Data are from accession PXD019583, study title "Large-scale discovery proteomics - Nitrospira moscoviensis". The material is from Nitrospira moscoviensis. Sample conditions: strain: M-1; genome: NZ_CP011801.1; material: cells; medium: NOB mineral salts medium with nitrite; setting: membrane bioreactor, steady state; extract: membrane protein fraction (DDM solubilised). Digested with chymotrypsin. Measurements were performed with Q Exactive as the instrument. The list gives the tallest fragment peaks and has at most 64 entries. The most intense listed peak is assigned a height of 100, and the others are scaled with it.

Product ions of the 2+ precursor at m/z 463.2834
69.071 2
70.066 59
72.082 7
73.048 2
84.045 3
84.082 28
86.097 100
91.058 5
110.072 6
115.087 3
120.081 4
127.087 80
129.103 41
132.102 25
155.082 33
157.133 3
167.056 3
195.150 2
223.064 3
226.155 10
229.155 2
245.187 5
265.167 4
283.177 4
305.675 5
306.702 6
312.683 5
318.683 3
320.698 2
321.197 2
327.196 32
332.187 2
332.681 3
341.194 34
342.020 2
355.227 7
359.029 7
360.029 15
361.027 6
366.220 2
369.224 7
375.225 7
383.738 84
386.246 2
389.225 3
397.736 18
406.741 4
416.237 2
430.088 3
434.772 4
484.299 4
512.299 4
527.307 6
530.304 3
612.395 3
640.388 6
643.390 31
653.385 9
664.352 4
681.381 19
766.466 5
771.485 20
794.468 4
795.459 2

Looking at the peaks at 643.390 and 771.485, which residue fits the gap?
Delta = 128.095; match: lysine (K) (residue mass 128.095).

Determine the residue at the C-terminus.
That is leucine or isoleucine (L/I).

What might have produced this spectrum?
{"GPKGRNAIL": "confident"}

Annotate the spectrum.
86.097: imm. L/I, 127.087: a2, 70.066: imm. P, 341.194: b7++, 155.082: b2, 643.390: y6, 84.082: imm. K-NH3, 132.102: y1, 771.485: y7, 681.381: b7, 397.736: b8++, 226.155: int. PK, 653.385: a7, 766.466: a8, 245.187: y2, 305.675: b6++, 434.772: y8++, 664.352: b7-NH3, 794.468: b8, 283.177: b3, 265.167: b3-H2O, 332.681: b7-NH3++, 389.225: b8-NH3++, 386.246: y7++, 332.187: b7-H2O++

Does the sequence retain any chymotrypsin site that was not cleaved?
No missed cleavages.